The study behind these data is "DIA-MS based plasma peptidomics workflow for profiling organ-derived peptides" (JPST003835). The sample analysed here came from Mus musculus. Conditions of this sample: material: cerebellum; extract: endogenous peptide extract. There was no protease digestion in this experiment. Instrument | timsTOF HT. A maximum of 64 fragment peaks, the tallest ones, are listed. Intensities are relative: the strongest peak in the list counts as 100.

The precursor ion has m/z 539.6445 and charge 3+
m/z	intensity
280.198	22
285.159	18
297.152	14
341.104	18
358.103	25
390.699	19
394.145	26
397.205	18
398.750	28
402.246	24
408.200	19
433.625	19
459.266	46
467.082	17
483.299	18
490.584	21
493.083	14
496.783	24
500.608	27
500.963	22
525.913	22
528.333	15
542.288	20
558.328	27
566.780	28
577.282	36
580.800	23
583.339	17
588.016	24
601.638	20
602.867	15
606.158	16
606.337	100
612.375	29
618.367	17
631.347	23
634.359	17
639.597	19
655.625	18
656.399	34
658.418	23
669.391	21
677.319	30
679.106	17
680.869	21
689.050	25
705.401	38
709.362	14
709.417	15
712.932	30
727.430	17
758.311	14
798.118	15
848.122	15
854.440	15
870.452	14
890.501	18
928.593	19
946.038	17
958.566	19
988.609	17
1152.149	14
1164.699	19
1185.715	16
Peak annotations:
| m/z | ion |
|---|---|
| 459.27 | y4 |
| 606.34 | y5 |
| 705.40 | y6 |
| 890.50 | y8 |
| 656.40 | b6 |
| 727.43 | b7 |
| 709.42 | b7-H2O |
Candidates, best first:
- KDIVTVANAVFLRNG (prob. 90%)
PTMs: none
Chemical formula: C72H121N21O21
Monoisotopic mass: 1615.9046 Da
Precursor error: +4.4 ppm
Share of listed intensity explained: 19%
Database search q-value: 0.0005
Protein: Glia-derived nexin (Serpine2, Q07235)
Protein's organism: Mus musculus
Measured neutral mass: 1615.912 Da
Order not shown by the fragments: K1-V6, N8-A9, L12-G15